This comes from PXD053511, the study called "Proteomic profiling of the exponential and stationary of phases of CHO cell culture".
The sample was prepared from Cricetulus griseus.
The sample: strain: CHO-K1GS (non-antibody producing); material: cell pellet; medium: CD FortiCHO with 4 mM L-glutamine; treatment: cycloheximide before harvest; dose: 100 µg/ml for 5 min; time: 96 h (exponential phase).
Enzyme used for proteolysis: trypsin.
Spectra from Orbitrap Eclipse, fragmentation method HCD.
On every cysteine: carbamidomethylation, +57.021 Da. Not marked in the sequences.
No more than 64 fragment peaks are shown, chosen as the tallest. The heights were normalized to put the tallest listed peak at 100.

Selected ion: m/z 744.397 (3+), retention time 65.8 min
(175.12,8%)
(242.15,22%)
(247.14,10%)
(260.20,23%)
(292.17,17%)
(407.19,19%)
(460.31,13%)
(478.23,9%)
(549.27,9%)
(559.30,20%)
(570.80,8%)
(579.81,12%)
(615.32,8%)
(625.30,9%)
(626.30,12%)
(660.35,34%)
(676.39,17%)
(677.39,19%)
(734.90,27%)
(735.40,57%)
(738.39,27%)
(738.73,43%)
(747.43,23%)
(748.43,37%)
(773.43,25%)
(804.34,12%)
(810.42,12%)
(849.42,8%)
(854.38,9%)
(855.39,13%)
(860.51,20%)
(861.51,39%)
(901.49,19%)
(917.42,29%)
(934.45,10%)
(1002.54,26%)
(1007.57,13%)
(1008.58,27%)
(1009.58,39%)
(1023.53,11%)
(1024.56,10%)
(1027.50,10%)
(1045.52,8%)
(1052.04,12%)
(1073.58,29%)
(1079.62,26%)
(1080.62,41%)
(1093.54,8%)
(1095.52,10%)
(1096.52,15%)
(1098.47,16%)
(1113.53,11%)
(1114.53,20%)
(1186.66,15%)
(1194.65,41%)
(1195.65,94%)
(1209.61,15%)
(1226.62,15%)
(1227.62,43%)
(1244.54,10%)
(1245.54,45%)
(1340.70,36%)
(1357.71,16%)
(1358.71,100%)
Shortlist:
* KGDSSAEELKLATQLTGPVMR, 0.99
Formula: C94H163N27O33S
Bond coverage: 12 of 20
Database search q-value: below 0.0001
Precursor neutral mass: 2230.169 Da
Annotation: 175.12 (y1), 559.30 (y5), 570.80 (b11-H2O^2), 579.81 (b11^2), 615.32 (b12^2), 660.35 (y6), 738.39 (precursor-H2O^3), 738.73 (precursor-NH3^3), 773.43 (y7), 804.34 (b8), 901.49 (y8), 917.42 (b9), 1002.54 (y9), 1023.53 (y19^2), 1027.50 (b10-H2O), 1045.52 (b10), 1052.04 (y20^2), 1073.58 (y10), 1186.66 (y11)
Looks chimeric with: KYDAFLASESLIK (2+), giving 260.20 (y2), 292.17 (b2), 407.19 (b3), 460.31 (y4), 478.23 (b4), 625.30 (b5), 676.39 (y6), 747.43 (y7), 860.51 (y8), 1007.57 (y9)